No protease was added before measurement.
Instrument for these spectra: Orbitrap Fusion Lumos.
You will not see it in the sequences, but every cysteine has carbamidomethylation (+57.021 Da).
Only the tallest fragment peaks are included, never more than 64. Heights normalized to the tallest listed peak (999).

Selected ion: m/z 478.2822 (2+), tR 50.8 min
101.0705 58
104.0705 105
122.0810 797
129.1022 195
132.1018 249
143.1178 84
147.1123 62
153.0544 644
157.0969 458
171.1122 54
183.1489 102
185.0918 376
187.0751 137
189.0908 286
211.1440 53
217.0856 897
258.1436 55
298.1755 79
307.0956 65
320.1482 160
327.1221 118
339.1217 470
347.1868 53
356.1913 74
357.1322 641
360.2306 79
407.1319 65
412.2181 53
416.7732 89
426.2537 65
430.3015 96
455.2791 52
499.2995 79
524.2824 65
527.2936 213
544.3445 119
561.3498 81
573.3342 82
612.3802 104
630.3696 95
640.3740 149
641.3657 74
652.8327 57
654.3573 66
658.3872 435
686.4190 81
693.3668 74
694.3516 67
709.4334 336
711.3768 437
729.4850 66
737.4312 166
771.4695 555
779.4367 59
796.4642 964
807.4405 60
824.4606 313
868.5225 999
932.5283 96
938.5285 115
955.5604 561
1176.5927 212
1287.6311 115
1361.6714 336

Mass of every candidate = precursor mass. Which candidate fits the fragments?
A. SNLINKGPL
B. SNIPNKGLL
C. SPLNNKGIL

C, peptide SPLNNKGIL. How many b and y ions does each candidate match? 3 for A, 9 for B and 13 for C.

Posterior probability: 99%
Assigned peaks: 132.10 (y_1) | 157.10 (a_2) | 185.09 (b_2) | 298.18 (b_3) | 347.19 (b_7-H2O^2) | 356.19 (b_7^2) | 412.22 (b_4) | 426.25 (y_8-NH3^2) | 430.30 (y_4) | 544.34 (y_5) | 641.37 (y_6-NH3) | 654.36 (b_6) | 658.39 (y_6) | 693.37 (b_7-H2O) | 694.35 (b_7-NH3) | 711.38 (b_7) | 771.47 (y_7) | 796.46 (a_8) | 807.44 (b_8-NH3) | 824.46 (b_8) | 868.52 (y_8) | 955.56 (precursor)